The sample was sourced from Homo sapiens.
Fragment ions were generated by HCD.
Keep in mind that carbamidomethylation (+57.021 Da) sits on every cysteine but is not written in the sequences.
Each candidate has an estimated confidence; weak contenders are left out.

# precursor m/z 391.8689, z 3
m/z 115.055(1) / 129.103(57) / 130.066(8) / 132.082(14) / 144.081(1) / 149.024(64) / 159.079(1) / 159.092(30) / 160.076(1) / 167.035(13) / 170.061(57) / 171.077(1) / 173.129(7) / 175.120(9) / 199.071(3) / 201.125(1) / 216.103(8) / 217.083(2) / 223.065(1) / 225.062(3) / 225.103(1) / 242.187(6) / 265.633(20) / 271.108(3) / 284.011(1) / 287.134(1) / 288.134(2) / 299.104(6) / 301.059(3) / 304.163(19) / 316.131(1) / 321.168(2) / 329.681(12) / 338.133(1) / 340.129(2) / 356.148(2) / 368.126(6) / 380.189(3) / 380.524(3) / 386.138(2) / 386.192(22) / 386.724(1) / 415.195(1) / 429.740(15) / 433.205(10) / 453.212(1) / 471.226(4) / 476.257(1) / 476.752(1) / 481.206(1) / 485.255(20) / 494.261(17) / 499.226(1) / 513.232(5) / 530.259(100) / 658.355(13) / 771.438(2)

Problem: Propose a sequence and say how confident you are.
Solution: WESLKPEER
P(correct): 99%

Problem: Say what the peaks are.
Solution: 175.120 y1 | 304.163 y2 | 433.205 y3 | 530.259 y4 | 265.633 y4 2+ | 658.355 y5 | 329.681 y5 2+ | 771.438 y6 | 429.740 y7 2+ | 494.261 y8 2+ | 316.131 b2 | 287.134 y2-NH3 | 415.195 y3-H2O | 513.232 y4-NH3 | 321.168 y5-NH3 2+ | 485.255 y8-H2O 2+ | 288.134 a2 | 386.192 precursor-NH3 3+ | 173.129 SL-CO internal | 199.071 ES-H2O internal | 201.125 SL internal | 217.083 ES internal | 242.187 LK internal | 356.148 PEE internal | 159.092 W immonium